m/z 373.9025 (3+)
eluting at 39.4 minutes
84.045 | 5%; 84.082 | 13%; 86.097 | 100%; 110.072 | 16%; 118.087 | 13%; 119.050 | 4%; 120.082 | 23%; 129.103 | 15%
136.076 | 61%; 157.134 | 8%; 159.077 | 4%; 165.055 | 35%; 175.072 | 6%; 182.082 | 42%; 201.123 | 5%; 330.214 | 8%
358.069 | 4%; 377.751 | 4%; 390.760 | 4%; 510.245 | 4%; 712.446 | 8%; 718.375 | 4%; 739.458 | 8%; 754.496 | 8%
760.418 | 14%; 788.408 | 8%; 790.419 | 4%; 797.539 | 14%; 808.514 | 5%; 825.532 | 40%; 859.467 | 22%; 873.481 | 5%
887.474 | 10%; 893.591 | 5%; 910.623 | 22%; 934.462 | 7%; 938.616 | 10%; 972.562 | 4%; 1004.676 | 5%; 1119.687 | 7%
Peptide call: RLKKDLAIY, probability 90%
Mods: none; Error: +4.0 ppm; Explained intensity: 55%; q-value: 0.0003; From protein: 28S rRNA (cytosine(4447)-C(5))-methyltransferase (NOP2, P46087); Species: Homo sapiens; Order not shown by the fragments: R1-L6
Assigned peaks: 182.082 is y_1, 754.496 is b_6, 377.751 is b_6++, 825.532 is b_7, 938.616 is b_8, 797.539 is a_7, 910.623 is a_8, 1119.687 is prec, 84.082 is immonium K-NH3, 86.097 is immonium L/I, 136.076 is immonium Y

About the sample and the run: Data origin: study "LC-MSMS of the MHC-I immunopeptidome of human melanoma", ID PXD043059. The sample was obtained from Homo sapiens. Conditions of this sample: extract: MHC class I immunoprecipitated peptides. The analysis was done without digesting the sample with a protease. Spectra from orbitrap.